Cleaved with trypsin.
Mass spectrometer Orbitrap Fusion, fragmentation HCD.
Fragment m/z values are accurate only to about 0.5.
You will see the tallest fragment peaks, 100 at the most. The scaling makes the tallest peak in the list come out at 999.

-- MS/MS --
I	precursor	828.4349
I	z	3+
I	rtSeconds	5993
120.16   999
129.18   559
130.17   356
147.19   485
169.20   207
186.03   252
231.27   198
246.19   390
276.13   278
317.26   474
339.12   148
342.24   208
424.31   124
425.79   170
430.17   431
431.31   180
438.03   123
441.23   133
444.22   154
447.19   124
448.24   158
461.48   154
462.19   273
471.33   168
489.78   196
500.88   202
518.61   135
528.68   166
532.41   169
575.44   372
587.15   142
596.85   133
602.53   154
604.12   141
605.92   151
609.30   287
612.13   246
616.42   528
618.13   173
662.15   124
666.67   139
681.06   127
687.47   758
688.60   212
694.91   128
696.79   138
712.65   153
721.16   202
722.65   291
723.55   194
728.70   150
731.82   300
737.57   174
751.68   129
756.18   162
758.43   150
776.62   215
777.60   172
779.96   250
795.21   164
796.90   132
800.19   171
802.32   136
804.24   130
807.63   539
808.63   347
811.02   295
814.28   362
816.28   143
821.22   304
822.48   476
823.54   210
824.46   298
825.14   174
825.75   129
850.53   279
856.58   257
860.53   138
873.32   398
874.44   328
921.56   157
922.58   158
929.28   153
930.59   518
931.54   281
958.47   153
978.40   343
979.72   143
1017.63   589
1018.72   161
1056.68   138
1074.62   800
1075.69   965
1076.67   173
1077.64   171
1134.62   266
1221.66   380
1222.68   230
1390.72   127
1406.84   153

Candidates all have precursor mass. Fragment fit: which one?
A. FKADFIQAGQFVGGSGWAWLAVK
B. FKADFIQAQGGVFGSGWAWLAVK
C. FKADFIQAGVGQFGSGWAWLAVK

Candidate C: FKADFIQAGVGQFGSGWAWLAVK. Matches (b and y ions) = 22 for A, 21 for B and 26 for C.

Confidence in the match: 99%
Interpreted peaks:
  120.16 immonium F
  129.18 y1-H2O
  147.19 y1
  246.19 y2
  276.13 b2
  317.26 y3
  425.79 b7++
  430.17 y4
  444.22 b4-H2O
  461.48 b8++
  462.19 b4
  489.78 b9++
  609.30 b5
  616.42 y5
  687.47 y6
  688.60 y6 M+1
  796.90 b16-H2O++
  822.48 parent-H2O+++
  850.53 b7
  921.56 b8
  930.59 y8
  931.54 y8 M+1
  978.40 b9
  1017.63 y9
  1018.72 y9 M+1
  1074.62 y10
  1134.62 b11
  1221.66 y11
  1222.68 y11 M+1
  1406.84 y13